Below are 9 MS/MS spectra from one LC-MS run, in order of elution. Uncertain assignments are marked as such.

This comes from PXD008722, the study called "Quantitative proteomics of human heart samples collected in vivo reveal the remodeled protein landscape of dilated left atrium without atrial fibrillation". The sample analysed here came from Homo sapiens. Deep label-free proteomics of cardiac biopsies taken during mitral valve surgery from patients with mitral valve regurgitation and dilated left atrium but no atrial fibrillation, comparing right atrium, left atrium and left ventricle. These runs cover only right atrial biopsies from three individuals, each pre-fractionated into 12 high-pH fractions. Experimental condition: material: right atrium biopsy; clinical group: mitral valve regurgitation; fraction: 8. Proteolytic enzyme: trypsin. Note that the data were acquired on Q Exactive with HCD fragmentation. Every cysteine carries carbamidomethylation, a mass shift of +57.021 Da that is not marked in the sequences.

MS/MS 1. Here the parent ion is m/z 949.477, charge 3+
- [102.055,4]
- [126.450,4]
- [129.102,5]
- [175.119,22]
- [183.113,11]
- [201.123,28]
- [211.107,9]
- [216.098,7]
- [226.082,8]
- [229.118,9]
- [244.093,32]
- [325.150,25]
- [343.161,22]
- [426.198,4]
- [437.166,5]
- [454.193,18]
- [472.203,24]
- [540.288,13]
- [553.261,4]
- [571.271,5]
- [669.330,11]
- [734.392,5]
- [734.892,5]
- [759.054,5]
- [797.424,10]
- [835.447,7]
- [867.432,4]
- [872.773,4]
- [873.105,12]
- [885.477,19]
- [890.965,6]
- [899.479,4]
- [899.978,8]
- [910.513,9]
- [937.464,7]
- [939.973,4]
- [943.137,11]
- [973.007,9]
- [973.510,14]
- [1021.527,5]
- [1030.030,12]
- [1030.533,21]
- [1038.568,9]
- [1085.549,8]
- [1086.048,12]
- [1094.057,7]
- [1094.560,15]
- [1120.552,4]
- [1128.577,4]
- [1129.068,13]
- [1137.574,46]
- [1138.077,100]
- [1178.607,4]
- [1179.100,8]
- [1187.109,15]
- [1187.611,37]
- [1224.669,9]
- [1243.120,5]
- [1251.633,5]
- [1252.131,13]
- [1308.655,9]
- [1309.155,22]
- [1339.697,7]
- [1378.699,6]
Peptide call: EVNEVSQNFQTTKDSVQLKEHLDR as its M+2 isotope
How sure: 99%
Calculated mass: 2843.4050 Da
Explained intensity: 90%
Residues the ladder does not order: E1-V2, S15-V16, H21-D23
Matched peaks: y19++ isotope at 1138.077; y19++ at 1137.574; y20++ isotope at 1187.611; NE internal at 244.093; a2 at 201.123; b3-H2O at 325.150; b4 at 472.203; y22++ isotope at 1309.155; y1 at 175.119; b3 at 343.161; y17++ isotope at 1030.533; b4-H2O at 454.193; y20++ at 1187.109; y18++ isotope at 1094.560; y16++ isotope at 973.510; y21++ isotope at 1252.131; y19-NH3++ at 1129.068; y4 at 540.288; y18-NH3++ isotope at 1086.048; y17++ at 1030.030; y22+++ isotope at 873.105; precursor-NH3+++ at 943.137; y5 at 669.330; y6 at 797.424; y8 at 1038.568; b2 at 229.118; y16++ at 973.007; y10 at 1224.669; y22++ at 1308.655; b2-H2O at 211.107; y7 at 910.513; y15++ isotope at 899.978; NE-H2O internal at 226.082; y20-NH3++ isotope at 1179.100; y18-NH3++ at 1085.549; y14++ at 835.447; y11 at 1339.697; SQ internal at 216.098; y18++ at 1094.057; y15-NH3++ at 890.965; b5 at 571.271; y12++ isotope at 734.892; y21++ at 1251.633; y21-NH3++ at 1243.120; y12++ at 734.392; y19-H2O++ at 1128.577; b5-H2O at 553.261; y15++ at 899.479; y20-NH3++ at 1178.607; a1 at 102.055; y22+++ at 872.773

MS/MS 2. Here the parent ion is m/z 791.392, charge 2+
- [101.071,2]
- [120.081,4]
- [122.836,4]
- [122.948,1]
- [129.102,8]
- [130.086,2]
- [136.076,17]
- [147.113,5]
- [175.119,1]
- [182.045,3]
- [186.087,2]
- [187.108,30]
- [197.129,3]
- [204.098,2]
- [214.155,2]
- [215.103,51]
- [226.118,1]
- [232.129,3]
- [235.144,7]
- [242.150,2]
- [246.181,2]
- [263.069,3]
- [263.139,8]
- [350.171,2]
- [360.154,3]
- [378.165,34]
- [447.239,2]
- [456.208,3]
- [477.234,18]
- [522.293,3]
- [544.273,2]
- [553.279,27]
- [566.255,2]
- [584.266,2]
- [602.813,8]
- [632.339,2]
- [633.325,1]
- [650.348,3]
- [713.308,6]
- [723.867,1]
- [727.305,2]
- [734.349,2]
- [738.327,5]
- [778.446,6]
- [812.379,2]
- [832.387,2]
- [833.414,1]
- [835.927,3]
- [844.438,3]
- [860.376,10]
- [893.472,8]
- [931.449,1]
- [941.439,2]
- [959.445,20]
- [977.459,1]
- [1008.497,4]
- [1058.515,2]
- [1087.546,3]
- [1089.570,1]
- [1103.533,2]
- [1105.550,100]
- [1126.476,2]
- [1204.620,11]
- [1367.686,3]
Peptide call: unidentified

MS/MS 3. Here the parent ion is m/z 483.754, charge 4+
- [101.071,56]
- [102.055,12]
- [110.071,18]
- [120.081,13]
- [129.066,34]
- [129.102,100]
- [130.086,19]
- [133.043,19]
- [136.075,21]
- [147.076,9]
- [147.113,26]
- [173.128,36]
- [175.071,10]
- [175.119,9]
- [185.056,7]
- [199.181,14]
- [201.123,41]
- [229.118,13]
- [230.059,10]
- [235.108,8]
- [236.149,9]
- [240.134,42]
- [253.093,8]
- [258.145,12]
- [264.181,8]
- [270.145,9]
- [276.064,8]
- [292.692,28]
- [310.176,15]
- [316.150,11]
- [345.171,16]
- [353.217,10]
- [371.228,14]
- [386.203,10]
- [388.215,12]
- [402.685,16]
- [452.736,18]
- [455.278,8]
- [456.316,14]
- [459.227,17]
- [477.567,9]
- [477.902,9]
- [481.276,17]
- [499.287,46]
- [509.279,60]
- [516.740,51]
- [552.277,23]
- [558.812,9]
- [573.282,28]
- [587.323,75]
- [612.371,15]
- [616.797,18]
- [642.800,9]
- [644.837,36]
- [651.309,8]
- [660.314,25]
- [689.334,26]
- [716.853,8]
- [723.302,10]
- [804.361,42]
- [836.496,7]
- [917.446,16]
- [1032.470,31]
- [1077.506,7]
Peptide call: GAEKLLSSLDIDHNQYK as its M+1 isotope
How sure: 99%
Calculated mass: 1929.9796 Da
Explained intensity: 69%
Residues the ladder does not order: G1-A2, E3-K4, N14-Q15
Matched peaks: y1-H2O at 129.102; a2 at 101.071; y8++ at 516.740; b5 at 499.287; EK-H2O internal at 240.134; y6 at 804.361; LS internal at 201.123; LS-CO internal at 173.128; b2 at 129.066; y8 at 1032.470; y9++ at 573.282; y1 at 147.113; y5 at 689.334; y11++ at 660.314; y4 at 552.277; imm. Y at 136.075; y1-NH3 at 130.086; y10++ at 616.797; imm. H at 110.071; b5-H2O at 481.276; y7++ at 459.227; y6++ at 402.685; y7 at 917.446; y5++ at 345.171; b6 at 612.371; y2 at 310.176; EKL internal at 371.228; LD internal at 229.118; EK internal at 258.145; imm. E at 102.055; SLD internal at 316.150; SS internal at 175.071; EKL-H2O internal at 353.217; b4 at 386.203; y2-NH3++ at 147.076; y12++ at 716.853; DH internal at 253.093; y11-H2O++ at 651.309

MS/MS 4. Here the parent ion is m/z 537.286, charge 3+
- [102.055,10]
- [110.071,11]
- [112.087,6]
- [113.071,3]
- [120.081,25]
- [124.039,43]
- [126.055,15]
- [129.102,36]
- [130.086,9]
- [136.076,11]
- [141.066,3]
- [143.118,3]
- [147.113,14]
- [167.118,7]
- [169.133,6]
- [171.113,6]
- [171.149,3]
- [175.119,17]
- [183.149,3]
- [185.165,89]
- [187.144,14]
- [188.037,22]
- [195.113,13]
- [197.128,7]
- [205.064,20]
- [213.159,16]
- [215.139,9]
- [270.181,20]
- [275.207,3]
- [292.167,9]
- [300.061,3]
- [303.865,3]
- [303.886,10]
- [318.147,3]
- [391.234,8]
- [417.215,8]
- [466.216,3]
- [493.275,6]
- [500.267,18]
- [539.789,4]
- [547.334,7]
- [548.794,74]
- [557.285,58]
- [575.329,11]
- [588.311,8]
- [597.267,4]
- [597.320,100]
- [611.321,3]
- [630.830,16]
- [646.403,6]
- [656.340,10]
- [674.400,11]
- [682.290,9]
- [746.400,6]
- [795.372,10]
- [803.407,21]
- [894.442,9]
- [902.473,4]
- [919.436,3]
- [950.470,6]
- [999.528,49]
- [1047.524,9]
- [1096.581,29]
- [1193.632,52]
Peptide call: VIGM[Oxidation]PPPVFYW[Dioxidation]KK
How sure: 90%
Calculated mass: 1608.8374 Da
Explained intensity: 66%
Residues the ladder does not order: V1-I2
Matched peaks: y9++ at 597.320; a2 at 185.165; y8++ at 548.794; y9 at 1193.632; y7 at 999.528; y1-H2O at 129.102; y8 at 1096.581; imm. F at 120.081; y5 at 803.407; GM[Oxidation] internal at 205.064; b3 at 270.181; y7++ at 500.267; b2 at 213.159; y1 at 147.113; PP internal at 195.113; imm. Y at 136.076; y4 at 656.340; y1-NH3 at 130.086; PPP internal at 292.167; PPPV internal at 391.234; b4 at 417.215; PP-CO internal at 167.118; PV internal at 197.128; IG internal at 171.113; PV-CO internal at 169.133; y3 at 493.275; y6 at 902.473; IGM[Oxidation] internal at 318.147; b6 at 611.321; y2 at 275.207; IG-CO internal at 143.118

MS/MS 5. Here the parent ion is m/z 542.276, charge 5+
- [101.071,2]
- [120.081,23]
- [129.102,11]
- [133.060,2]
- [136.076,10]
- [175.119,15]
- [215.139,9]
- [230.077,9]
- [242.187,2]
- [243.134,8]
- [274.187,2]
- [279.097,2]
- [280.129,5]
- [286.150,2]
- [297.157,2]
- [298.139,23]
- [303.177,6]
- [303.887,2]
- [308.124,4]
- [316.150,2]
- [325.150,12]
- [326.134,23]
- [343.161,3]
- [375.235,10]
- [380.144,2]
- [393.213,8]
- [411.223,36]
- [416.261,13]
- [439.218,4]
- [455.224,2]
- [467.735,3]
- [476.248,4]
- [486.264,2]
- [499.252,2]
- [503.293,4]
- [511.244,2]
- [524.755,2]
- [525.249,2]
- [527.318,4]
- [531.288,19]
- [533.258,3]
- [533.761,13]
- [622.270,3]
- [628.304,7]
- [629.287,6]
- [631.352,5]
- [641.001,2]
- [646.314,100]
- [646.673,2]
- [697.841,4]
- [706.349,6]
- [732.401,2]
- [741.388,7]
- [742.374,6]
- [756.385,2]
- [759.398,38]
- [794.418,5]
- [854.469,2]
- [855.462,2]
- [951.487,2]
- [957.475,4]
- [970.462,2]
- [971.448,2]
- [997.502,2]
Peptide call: IEYDTFGELKVPNDKYYGAQTVR as its M+1 isotope
How sure: 99%
Calculated mass: 2705.3337 Da
Explained intensity: 23%
Residues the ladder does not order: I1-E2, Y3-T5, G7-V11, P12-K15, G18-A19
Matched peaks: imm. F at 120.081; y1 at 175.119; y3 at 375.235; imm. Y at 136.076; a2 at 215.139; b2 at 243.134; y12++ at 706.349; y7 at 794.418; y6 at 631.352; y12-NH3++ at 697.841; y8 at 957.475; y4 at 503.293; b5 at 622.270; imm. Q at 101.071; y2 at 274.187; y4-NH3 at 486.264; y17+++ at 646.673; YDT internal at 380.144; PNDK internal at 455.224

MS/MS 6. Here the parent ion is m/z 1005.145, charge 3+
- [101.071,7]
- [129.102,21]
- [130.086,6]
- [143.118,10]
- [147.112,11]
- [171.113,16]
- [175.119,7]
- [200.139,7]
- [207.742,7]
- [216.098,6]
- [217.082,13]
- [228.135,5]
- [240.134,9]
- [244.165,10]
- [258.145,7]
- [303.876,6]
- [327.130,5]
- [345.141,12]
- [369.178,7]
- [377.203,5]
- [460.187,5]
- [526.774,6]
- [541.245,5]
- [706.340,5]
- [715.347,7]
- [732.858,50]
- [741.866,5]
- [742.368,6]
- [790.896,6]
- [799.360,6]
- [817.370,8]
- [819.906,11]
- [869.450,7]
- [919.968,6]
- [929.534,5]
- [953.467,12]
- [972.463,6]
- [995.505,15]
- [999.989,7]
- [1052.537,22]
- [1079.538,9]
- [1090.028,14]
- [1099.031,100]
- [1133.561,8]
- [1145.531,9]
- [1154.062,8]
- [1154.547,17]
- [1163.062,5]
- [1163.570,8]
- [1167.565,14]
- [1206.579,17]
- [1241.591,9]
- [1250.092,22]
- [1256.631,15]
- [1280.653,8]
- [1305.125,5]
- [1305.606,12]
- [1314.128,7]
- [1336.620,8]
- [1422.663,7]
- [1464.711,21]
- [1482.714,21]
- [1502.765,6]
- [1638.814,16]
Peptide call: VASEQSSQPTCTVGVW[Oxidation]IDVGSRFETEK
How sure: 90%
Calculated mass: 3012.4135 Da
Explained intensity: 79%
Residues the ladder does not order: V1-A2, P9-T10, G14-V15, G20-E24, T25-E26
Matched peaks: y19++ at 1099.031; y12-H2O++ at 732.858; y22++ at 1250.092; y9 at 1052.537; y1-H2O at 129.102; y12-H2O at 1464.711; y12 at 1482.714; y20-NH3++ at 1154.547; y21++ at 1206.579; y14 at 1638.814; b2 at 171.113; y10 at 1167.565; y19-H2O++ at 1090.028; SE internal at 217.082; y8 at 953.467; SEQ internal at 345.141; y23-NH3++ at 1305.606; y1 at 147.112; y14++ at 819.906; a2 at 143.118; y22-NH3++ at 1241.591; b3-H2O at 240.134; y20-H2O++ at 1154.062; b8 at 817.370; y11 at 1280.653; y20++ isotope at 1163.570; b4-H2O at 369.178; y23++ at 1314.128; b3 at 258.145; y15++ at 869.450; imm. Q at 101.071; y17++ at 999.989; y1-NH3 at 130.086; b8-H2O at 799.360; y12++ isotope at 742.368; QS internal at 216.098; y16++ at 919.968; y9++ at 526.774; y12++ at 741.866; y3 at 377.203; SEQ-H2O internal at 327.130; PTCT internal at 460.187; y23-H2O++ at 1305.125; y20++ at 1163.062

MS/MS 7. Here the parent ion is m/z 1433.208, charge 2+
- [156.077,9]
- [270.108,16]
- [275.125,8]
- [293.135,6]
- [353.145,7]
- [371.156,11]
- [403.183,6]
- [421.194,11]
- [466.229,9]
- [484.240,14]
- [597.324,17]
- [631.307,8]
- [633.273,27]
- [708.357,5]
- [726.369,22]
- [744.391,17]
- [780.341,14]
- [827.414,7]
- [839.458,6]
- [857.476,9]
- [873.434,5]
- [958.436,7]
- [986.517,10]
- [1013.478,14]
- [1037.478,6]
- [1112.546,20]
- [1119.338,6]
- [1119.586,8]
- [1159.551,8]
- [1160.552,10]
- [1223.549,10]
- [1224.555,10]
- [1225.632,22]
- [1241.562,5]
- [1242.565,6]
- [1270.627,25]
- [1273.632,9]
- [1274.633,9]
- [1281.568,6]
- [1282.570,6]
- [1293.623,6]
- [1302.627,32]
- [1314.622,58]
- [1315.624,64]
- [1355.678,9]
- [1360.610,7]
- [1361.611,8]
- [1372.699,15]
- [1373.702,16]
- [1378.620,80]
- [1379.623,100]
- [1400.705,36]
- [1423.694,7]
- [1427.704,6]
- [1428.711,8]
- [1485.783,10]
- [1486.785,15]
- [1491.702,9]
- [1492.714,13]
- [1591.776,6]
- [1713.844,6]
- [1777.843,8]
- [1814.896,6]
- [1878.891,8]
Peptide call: IFPGDTILETGEVIPPM[Oxidation]KEFPDQHH as its M+2 isotope
How sure: 95%
Calculated mass: 2862.3898 Da
Explained intensity: 67%
Residues the ladder does not order: I1-T6, T10-E12, P16-M17, K18-E19, P21-D22
Matched peaks: y11 isotope at 1379.623; y11 at 1378.620; y11-CH4SO isotope at 1315.624; y11-CH4SO at 1314.622; y5 at 633.273; PGDTIL internal at 597.324; b7 at 744.391; PGD internal at 270.108; b13 isotope at 1373.702; b14 isotope at 1486.785; b13 at 1372.699; y6 at 780.341; PGDTI internal at 484.240; y12 isotope at 1492.714; PGDT internal at 371.156; y3 at 421.194; b9 at 986.517; b14 at 1485.783; y1 at 156.077; b12 isotope at 1274.633; b12 at 1273.632; b8 at 857.476; y12 at 1491.702; y11-H2O isotope at 1361.611; y12-CH4SO isotope at 1428.711; y2-H2O at 275.125; b6 at 631.307; y11-H2O at 1360.610; precursor-NH3++ at 1423.694; y2 at 293.135; y12-CH4SO at 1427.704; y10 isotope at 1282.570; y10 at 1281.568; y8 at 1037.478; y3-H2O at 403.183; b8-H2O at 839.458; y23-NH3++ at 1293.623

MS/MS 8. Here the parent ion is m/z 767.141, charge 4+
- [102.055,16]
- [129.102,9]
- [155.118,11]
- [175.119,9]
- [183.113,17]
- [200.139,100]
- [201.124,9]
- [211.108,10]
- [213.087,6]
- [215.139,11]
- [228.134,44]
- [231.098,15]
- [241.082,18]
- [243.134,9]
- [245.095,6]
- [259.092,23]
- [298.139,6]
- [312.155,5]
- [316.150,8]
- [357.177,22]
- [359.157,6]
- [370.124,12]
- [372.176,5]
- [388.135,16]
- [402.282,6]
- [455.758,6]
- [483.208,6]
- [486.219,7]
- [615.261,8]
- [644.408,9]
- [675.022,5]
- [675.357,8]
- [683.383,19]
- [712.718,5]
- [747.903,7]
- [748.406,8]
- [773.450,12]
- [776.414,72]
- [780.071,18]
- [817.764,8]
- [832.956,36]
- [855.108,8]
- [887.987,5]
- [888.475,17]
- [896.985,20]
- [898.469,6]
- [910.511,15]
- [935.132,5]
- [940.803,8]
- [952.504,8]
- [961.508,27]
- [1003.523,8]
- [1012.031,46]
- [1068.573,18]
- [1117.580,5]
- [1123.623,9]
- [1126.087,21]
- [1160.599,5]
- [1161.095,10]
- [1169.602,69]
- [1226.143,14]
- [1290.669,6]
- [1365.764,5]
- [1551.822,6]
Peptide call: NLQ[Deamidated]EEISDLTEQLGEGGKNVHELEKVR
How sure: 98%
Calculated mass: 3064.5313 Da
Explained intensity: 94%
Residues the ladder does not order: N1-L2, G16-K18, N19-V20, L23-E24, K25-V26
Matched peaks: a2 at 200.139; y14++ at 776.414; y21++ at 1169.602; y18++ at 1012.031; b2 at 228.134; y15++ at 832.956; y17++ at 961.508; Q[Deamidated]E internal at 259.092; b3 at 357.177; y20++ at 1126.087; y16++ at 896.985; y12++ at 683.383; y19++ at 1068.573; y21+++ at 780.071; Q[Deamidated]E-H2O internal at 241.082; IS-H2O internal at 183.113; y16-NH3++ at 888.475; imm. E at 102.055; Q[Deamidated]EE internal at 388.135; TE internal at 231.098; y7 at 910.511; y22++ at 1226.143; Q[Deamidated]EE-H2O internal at 370.124; y6 at 773.450; LT internal at 215.139; y21-NH3++ at 1161.095; b2-NH3 at 211.108; y9 at 1123.623; LQ[Deamidated] internal at 243.134; y5 at 644.408; IS internal at 201.124; y1 at 175.119; y22+++ at 817.764; y13++ isotope at 748.406; y17-H2O++ at 952.504; ISD internal at 316.150; b5 at 615.261; y18-NH3++ at 1003.523; y18+++ isotope at 675.357; y13++ at 747.903; b4 at 486.219; y7++ at 455.758; ISD-H2O internal at 298.139; TE-H2O internal at 213.087; y23++ at 1290.669; y14 at 1551.822; TEQ internal at 359.157; y3 at 402.282; y19+++ at 712.718; y16-H2O++ at 887.987; y18+++ at 675.022; y20-NH3++ at 1117.580; y21-H2O++ at 1160.599; y12 at 1365.764; LQ[Deamidated]E internal at 372.176

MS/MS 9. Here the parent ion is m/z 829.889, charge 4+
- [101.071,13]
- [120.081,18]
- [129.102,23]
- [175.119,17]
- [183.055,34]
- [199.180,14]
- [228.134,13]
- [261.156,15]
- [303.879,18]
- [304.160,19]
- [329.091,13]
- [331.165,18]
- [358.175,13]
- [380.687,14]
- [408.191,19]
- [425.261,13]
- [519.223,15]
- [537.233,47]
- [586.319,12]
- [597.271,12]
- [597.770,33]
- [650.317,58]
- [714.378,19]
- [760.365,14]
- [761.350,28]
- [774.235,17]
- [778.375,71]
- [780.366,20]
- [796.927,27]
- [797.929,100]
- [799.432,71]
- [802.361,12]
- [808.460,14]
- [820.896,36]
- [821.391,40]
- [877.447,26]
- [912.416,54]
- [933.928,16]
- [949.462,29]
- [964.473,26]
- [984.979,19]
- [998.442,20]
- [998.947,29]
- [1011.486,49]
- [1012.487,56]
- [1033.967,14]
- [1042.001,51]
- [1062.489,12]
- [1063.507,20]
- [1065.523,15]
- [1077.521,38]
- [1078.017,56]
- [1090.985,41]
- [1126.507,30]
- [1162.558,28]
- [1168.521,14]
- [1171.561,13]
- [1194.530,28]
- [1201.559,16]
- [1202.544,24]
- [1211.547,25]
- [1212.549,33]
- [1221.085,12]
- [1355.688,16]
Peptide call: SDLS[Phospho]RELEEISERLEEAGGATSVQIEM[Oxidation]NK
How sure: 60%
Next best: S[Phospho]DLSRELEEISERLEEAGGATSVQIEM[Oxidation]NK (20%)
Same sequence; the site is what is uncertain.
Matched peaks, assuming the first: y6 at 778.375; y5 at 650.317; b20-H3PO4++ isotope at 1078.017; b19-H3PO4++ at 1042.001; y4 at 537.233; b19++ at 1090.985; b20-H3PO4++ at 1077.521; b20++ at 1126.507; b16++ isotope at 998.947; b16-H3PO4++ at 949.462; y6-NH3 at 761.350; y8 at 964.473; y7 at 877.447; b22-H2O++ at 1211.547; y1-H2O at 129.102; b16++ at 998.442; y3 at 408.191; y6-CH4SO at 714.378; b17-H3PO4++ at 984.979; b15++ at 933.928; y2 at 261.156; y4-H2O at 519.223; y9 at 1065.523; b17++ at 1033.967; y6-H2O at 760.365; y6-H2O++ at 380.687; b21-NH3++ at 1168.521; imm. Q at 101.071; b22-H3PO4++ at 1171.561; b23-H3PO4++ at 1221.085; y5-CH4SO at 586.319